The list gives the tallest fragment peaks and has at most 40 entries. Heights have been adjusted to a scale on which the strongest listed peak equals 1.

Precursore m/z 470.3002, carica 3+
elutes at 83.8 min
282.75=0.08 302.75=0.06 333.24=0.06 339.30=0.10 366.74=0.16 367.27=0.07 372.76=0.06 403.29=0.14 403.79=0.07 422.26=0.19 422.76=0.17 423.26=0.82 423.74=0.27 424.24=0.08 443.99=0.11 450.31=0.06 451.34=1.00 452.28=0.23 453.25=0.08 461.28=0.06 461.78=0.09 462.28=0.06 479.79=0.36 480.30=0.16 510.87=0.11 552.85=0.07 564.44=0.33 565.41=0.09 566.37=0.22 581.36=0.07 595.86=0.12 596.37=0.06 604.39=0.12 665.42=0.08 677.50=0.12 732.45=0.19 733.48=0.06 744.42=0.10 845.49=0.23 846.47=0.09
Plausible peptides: {"[iTRAQ8plex]-EAVQLLK[iTRAQ8plex]": "good"}
Formula: C50[13C]14H113N15[15N]2O17; Monoisotopic mass: 1407.8911 Da; Precursor mass error: -8.7 ppm; Share of listed intensity explained: 62%; Bonds covered: 4 of 6; Precursor neutral mass: 1407.879 Da; Order not shown by the fragments: E1-V3
Fragment ions: 282.75: y2++ | 339.30: y3++ | 366.74: b4++ | 403.29: y4++ | 423.26: b5++ | 451.34: y1 | 452.28: y1 isotope | 479.79: b6++ | 564.44: y2 | 565.41: y2 isotope | 604.39: b3 | 677.50: y3 | 732.45: b4 | 733.48: b4 isotope | 845.49: b5 | 846.47: b5 isotope

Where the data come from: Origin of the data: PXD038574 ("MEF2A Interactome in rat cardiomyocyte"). Organism of origin: Rattus norvegicus. Experimental condition: strain: Sprague Dawley; material: primary neonatal cardiomyocytes; treatment: anti-Flag immunoprecipitation; medium: DMEM/F12 with 10% fetal bovine serum; mixed conditions: 3 Flag-MEF2A transfected and 3 non-transfected control IPs. Enzyme used for proteolysis: trypsin. The instrument in this experiment was Orbitrap Fusion; ions were fragmented by CID. MS2 resolution: low (0.5 m/z tolerance).